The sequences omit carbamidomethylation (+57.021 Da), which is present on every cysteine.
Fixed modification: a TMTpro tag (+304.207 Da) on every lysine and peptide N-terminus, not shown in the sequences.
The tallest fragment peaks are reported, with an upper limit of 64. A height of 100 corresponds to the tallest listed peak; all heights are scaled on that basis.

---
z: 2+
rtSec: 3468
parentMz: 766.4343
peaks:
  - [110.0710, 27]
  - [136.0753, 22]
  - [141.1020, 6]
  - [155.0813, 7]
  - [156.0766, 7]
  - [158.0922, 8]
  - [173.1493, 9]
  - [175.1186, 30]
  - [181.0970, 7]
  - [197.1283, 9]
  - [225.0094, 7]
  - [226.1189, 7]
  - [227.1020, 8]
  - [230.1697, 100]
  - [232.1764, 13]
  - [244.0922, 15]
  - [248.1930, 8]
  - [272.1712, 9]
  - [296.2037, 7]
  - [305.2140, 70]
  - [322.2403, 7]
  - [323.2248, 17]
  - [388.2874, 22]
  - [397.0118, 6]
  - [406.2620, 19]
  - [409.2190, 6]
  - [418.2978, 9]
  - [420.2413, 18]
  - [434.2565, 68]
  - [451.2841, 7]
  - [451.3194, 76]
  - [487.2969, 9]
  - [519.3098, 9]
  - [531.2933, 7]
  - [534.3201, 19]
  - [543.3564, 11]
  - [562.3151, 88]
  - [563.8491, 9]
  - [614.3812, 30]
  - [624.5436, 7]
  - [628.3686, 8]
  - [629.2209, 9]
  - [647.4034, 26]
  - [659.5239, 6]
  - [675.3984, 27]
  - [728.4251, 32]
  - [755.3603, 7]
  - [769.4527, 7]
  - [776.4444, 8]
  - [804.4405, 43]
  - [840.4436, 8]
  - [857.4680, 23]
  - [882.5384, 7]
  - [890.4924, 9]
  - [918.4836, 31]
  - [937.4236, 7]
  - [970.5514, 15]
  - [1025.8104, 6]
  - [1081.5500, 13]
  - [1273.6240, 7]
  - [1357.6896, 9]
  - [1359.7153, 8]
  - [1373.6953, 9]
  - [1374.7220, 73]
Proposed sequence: EQIENYK
Confidence: 99%
Could also be: nothing close
Calculated mass: 1530.8539 Da; Error: +0.1 ppm; Share of listed intensity explained: 53%; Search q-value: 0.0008; Precursor neutral mass: 1530.854 Da
Peak annotations:
  136.0753 Y immonium
  244.0922 int(EN)
  305.2140 cleaved tag
  406.2620 a1
  434.2565 b1
  451.3194 y1
  534.3201 a2
  562.3151 b2
  614.3812 y2
  647.4034 a3
  675.3984 b3
  728.4251 y3
  776.4444 a4
  804.4405 b4
  840.4436 y4-NH3
  857.4680 y4
  890.4924 a5
  918.4836 b5
  970.5514 y5
  1081.5500 b6

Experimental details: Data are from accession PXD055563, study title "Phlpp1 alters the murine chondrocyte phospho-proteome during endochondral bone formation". The biological source of the sample is Mus musculus. Conditions of this sample: material: chondrocytes; extract: total protein (unenriched); fraction: 09. The peptides come from proteins digested with trypsin. Measured on Orbitrap Fusion Lumos.